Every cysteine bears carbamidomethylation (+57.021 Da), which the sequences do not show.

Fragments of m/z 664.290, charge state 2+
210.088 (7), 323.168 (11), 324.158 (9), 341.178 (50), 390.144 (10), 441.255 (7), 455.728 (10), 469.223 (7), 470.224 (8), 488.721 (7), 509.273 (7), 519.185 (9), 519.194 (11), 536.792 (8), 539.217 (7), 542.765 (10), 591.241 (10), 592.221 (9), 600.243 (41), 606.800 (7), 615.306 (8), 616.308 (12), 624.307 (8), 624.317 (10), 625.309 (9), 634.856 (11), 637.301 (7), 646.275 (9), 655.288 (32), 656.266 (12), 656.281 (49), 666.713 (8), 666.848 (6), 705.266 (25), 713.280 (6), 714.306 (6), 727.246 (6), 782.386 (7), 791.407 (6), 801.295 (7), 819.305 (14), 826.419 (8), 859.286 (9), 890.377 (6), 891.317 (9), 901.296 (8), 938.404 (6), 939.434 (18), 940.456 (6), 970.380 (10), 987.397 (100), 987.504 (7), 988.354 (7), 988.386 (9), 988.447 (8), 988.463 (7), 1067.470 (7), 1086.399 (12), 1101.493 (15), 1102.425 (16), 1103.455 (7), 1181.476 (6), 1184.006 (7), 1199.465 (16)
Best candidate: KPDPANWEY[Phospho]K
Probability: 99%
PTMs: phosphorylation on Y9
Elemental formula: C58H83N14O20P
Theoretical neutral mass: 1326.5646 Da
Source protein: Nuclear exosome regulator NRDE2 (NRDE2, Q9H7Z3)
Position in protein: 168-177
Species: Homo sapiens
Precursor neutral mass: 1326.565 Da
Labelled peaks: 987.40 y7, 341.18 b3, 600.24 y9++, 655.29 precursor-H2O++, 705.27 y4, 1199.47 y9, 1102.43 y8, 819.31 y5, 323.17 b3-H2O, 970.38 y7-NH3, 591.24 b9++, 390.14 y2, 324.16 b3-NH3, 519.19 y3, 615.31 precursor-H3PO4++, 509.27 b5, 469.22 int. PANW, 801.30 y5-H2O, 1181.48 b9

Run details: The material is from Homo sapiens. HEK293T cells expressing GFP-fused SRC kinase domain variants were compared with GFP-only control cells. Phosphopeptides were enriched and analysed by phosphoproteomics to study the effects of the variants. Sample conditions: strain: HEK293T; material: cell lysate; extract: TiO2 phosphopeptide enrichment. Proteins were digested with trypsin.